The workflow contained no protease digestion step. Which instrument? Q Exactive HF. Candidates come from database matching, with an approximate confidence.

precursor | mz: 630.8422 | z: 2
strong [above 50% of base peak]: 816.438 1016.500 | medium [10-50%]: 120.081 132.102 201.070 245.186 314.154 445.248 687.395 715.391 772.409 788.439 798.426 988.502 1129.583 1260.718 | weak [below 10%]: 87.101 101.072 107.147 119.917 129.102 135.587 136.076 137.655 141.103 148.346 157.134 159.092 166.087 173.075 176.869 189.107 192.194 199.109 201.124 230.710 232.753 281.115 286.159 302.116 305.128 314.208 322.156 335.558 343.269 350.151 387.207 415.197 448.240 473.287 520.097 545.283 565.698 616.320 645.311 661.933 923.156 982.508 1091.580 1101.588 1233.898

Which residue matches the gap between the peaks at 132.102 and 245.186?
The difference is 113.084, which corresponds to leucine or isoleucine (L/I), residue mass 113.084.

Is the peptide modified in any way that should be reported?
No.

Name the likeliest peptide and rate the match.
RPYQAVTPCIL 99%

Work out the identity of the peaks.
ion	m/z
Q immonium	101.072
y1	132.102
Y immonium	136.076
int PC-CO	173.075
int TP	199.109
int PC	201.070
int VT	201.124
y2	245.186
int TPC	302.116
int PCI	314.154
y4	445.248
b8-H2O++	448.240
b4	545.283
b5	616.320
a6	687.395
b6	715.391
a7	788.439
b7-H2O	798.426
b7	816.438
a9	988.502
b9	1016.500
a10	1101.588
b10	1129.583

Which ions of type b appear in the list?
b4, b5, b6, b7, b9 and b10.

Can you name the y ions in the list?
y1, y2 and y4.